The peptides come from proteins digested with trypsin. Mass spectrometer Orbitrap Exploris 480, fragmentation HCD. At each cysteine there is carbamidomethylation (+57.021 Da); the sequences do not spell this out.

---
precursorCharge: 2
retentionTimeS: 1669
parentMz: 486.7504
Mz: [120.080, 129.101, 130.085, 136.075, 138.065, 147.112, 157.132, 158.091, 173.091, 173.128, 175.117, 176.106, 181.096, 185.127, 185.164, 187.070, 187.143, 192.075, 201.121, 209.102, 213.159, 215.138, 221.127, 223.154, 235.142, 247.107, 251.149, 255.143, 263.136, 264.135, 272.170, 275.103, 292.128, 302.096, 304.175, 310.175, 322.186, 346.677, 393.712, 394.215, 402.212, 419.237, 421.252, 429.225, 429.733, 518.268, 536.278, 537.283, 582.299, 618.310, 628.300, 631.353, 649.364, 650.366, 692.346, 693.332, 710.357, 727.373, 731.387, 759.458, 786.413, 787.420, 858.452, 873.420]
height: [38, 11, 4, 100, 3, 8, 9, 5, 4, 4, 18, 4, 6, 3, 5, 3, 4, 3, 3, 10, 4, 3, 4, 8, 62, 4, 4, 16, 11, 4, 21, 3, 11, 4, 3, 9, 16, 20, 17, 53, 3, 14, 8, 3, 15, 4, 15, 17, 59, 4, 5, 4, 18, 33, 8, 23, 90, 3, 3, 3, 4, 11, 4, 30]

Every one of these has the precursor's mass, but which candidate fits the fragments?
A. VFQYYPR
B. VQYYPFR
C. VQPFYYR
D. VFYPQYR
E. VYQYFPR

Answer: E
The number of matched b and y ions is 3 for A, 5 for B, 2 for C, 2 for D and 7 for E.

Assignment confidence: very strong
Interpreted peaks: imm. Y at 136.08, y5 at 710.36, a2 at 235.14, y4 at 582.30, imm. F at 120.08, y6 at 873.42, y5-NH3 at 693.33, y2 at 272.17, y1 at 175.12, y2-NH3 at 255.14, y3 at 419.24, int(YQ) at 292.13, b2 at 263.14, y1-NH3 at 158.09, y3-NH3 at 402.21